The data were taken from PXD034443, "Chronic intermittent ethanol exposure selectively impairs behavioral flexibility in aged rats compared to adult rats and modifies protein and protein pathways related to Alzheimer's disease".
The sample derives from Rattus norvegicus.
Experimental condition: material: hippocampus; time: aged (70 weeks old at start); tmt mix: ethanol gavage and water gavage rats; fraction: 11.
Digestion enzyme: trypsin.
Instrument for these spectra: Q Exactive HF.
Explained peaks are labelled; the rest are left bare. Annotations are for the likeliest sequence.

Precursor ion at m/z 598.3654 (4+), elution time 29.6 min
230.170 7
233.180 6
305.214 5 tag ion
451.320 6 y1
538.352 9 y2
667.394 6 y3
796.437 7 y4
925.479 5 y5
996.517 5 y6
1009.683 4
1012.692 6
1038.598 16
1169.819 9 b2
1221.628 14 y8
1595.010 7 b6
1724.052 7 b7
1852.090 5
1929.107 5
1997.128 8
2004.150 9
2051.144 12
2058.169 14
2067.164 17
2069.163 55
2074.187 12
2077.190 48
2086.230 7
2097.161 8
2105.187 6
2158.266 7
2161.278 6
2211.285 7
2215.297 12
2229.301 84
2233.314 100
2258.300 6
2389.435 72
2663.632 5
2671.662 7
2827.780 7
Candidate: [TMTpro]-K[TMTpro]K[TMTpro]PQAEEESK[TMTpro], probability 90%
Mods: a TMTpro tag on the N-terminus, a TMTpro tag on K1, a TMTpro tag on K2 and a TMTpro tag on K10
Elemental formula: C81[13C]28H184N18[15N]8O31
Mass error: +0.1 ppm
Intensity explained: 12%
Backbone bonds with an ion: 7 of 9